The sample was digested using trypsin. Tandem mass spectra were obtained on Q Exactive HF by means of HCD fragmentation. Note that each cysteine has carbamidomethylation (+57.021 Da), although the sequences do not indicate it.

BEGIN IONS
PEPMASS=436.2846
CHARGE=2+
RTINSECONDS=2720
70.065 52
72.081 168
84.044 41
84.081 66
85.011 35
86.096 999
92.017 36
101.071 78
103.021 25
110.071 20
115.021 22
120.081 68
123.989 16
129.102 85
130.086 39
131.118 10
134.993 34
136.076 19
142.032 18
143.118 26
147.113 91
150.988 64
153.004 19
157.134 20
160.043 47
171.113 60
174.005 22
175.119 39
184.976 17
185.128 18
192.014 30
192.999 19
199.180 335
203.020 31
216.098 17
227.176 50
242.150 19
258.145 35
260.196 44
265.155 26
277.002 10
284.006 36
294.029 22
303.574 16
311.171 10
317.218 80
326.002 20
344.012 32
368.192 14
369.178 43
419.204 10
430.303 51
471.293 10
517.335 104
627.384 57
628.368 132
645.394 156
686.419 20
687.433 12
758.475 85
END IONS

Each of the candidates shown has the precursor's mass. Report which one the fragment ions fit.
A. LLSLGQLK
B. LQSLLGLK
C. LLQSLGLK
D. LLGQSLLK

It's C: LLQSLGLK.

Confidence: 0.99
Peaks accounted for: 147.113 [y1 +K]; 260.196 [y2 +L]; 317.218 [y3 +G]; 430.303 [y4 +L]; 517.335 [y5 +S]; 645.394 [y6 +Q]; 758.475 [y7 +L]; 227.176 [b2 +LL]; 129.102 [y1-H2O]; 130.086 [y1-NH3]; 627.384 [y6-H2O]; 628.368 [y6-NH3]; 199.180 [a2]; 143.118 [LG-CO internal]; 171.113 [LG internal]; 216.098 [QS internal]; 242.150 [LQ internal]; 258.145 [SLG internal]; 84.044 [imm(Q-NH3)]; 84.081 [imm(K-NH3)]; 86.096 [imm(L/I)]; 101.071 [imm(Q)]